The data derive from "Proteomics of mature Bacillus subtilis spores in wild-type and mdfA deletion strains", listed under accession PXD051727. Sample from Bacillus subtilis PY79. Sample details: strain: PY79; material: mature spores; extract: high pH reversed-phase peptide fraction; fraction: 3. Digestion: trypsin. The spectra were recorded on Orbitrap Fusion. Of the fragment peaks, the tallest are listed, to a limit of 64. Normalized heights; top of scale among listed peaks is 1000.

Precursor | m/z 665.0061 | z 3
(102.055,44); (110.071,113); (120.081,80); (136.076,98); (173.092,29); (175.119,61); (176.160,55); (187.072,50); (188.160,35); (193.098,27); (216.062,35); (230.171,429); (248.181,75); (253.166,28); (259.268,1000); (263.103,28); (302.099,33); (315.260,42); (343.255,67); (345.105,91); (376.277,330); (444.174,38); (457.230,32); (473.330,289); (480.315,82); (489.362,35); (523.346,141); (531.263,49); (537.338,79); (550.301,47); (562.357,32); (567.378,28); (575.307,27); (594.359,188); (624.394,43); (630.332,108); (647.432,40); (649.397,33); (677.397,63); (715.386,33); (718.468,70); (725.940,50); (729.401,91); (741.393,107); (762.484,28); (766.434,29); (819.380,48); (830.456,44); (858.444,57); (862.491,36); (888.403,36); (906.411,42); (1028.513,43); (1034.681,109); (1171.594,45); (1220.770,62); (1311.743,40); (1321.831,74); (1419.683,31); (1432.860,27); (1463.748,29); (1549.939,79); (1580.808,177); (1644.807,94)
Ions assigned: 102.055 Imm-E, 120.081 Imm-F, 136.076 Imm-Y, 230.171 tag ion, 376.277 y1+, 523.346 y2+, 575.307 b3+, 624.394 y3+, 819.380 b5+, 888.403 b6-H2O+, 906.411 b6+
Rank 1: [+229.1629]-VMDEN[+0.9840]SAQTYTFK[+229.1629] [80%]
Observed mass: 1991.996 Da